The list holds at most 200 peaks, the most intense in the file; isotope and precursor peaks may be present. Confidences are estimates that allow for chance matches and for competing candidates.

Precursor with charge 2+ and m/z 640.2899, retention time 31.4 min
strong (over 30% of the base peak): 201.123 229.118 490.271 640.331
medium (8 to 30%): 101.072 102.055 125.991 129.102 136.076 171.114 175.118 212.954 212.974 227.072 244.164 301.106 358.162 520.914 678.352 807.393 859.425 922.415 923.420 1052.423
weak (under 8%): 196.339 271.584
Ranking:
  DLEDESTPM[Oxidation]VK [99%]
Modified residues: oxidation on M9 | Theoretical neutral mass: 1278.5649 Da | Intensity explained: 58% | Protein match: Endoplasmic reticulum transmembrane helix translocase (ATP13A1, F1MYA8) | Species: Bos taurus | Neutral mass: 1278.565 Da
What each peak is: 201.12 [a2], 490.27 [y4], 229.12 [b2], 678.35 [y6], 922.42 [y8], 807.39 [y7], 102.06 [E immonium], 358.16 [b3], 129.10 [y1-H2O], 923.42 [y8 iso1]

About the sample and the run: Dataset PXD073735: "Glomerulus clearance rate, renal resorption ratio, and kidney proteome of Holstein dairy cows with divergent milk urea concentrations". This one is from Bos taurus. Sample details: strain: German Holstein; material: kidney cortex and medulla; medium: total mixed ration, 15% crude protein. Protein digestion was performed with trypsin. Which instrument? Q Exactive HF.